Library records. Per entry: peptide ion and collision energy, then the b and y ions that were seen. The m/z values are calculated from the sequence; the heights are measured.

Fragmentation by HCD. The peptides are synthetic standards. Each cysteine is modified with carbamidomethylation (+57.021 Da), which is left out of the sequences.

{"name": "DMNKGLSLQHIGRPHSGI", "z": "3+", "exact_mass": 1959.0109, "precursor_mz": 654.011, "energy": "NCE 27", "peak_list": {"132.10": [21.3, "y1+"], "247.07": [6.4, "b2+"], "487.27": [27.4, "y9++"], "562.78": [31.0, "b10++"], "619.32": [19.4, "b11++"], "651.36": [17.4, "y12++"], "666.37": [7.6, "y6+"], "707.90": [15.8, "y13++"], "723.39": [44.3, "y7+"], "736.41": [100.0, "y14++"], "800.46": [25.0, "y15++"], "836.47": [29.0, "y8+"], "842.94": [13.2, "b15++"], "857.48": [34.3, "y16++"], "973.53": [16.3, "y9+"], "987.49": [11.3, "b9+"]}}

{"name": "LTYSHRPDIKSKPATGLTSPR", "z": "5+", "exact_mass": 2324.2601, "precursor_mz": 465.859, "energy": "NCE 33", "peak_list": {"136.59": [4.6, "y2++"], "175.12": [23.3, "y1+"], "180.11": [3.8, "y3++"], "215.14": [21.5, "b2+"], "230.63": [7.5, "y4++"], "272.17": [57.6, "y2+"], "287.17": [1.2, "y5++"], "324.16": [3.3, "b8+++"], "359.20": [60.1, "y3+"], "414.91": [0.6, "y12+++"], "450.25": [6.7, "y9++"], "452.61": [7.6, "y13+++"], "460.25": [100.0, "y4+"], "465.23": [0.8, "b4+"], "485.74": [11.5, "b8++"], "532.29": [1.2, "b14+++"], "557.81": [3.3, "y11++"], "573.34": [6.1, "y5+"], "584.98": [6.3, "b16+++"], "621.02": [3.1, "y17+++"], "621.86": [4.1, "y12++"], "622.68": [1.7, "b17+++"], "630.36": [14.0, "y6+"], "650.03": [10.8, "y18+++"], "678.40": [1.1, "y13++"], "704.38": [2.5, "y19+++"], "731.40": [8.5, "y7+"], "784.44": [2.2, "y15++"], "797.94": [1.0, "b14++"], "802.44": [3.3, "y8+"], "876.97": [5.1, "b16++"], "899.49": [9.5, "y9+"], "970.47": [2.3, "b8+"]}}

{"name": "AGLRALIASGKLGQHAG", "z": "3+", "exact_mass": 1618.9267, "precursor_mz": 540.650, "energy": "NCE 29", "peak_list": {"147.08": [24.8, "y2+"], "284.14": [30.8, "y3+"], "291.69": [17.2, "b6++"], "348.23": [10.2, "b7++"], "355.70": [9.5, "y7++"], "383.75": [13.0, "b8++"], "384.21": [16.0, "y8++"], "398.25": [5.0, "b4+"], "412.19": [5.1, "y4+"], "427.27": [9.7, "b9++"], "427.73": [28.6, "y9++"], "463.25": [28.4, "y10++"], "469.22": [57.8, "y5+"], "469.29": [5.7, "b5+"], "519.82": [14.2, "b11++"], "576.37": [45.3, "b12++"], "582.30": [52.9, "y6+"], "582.37": [64.9, "b6+"], "604.88": [11.1, "b13++"], "668.91": [100.0, "b14++"], "695.46": [84.3, "b7+"], "710.39": [12.7, "y7+"], "737.44": [65.7, "b15++"], "766.49": [61.3, "b8+"], "767.42": [20.5, "y8+"], "853.53": [30.4, "b9+"], "854.45": [38.4, "y9+"], "910.55": [44.9, "b10+"], "925.48": [31.8, "y10+"]}}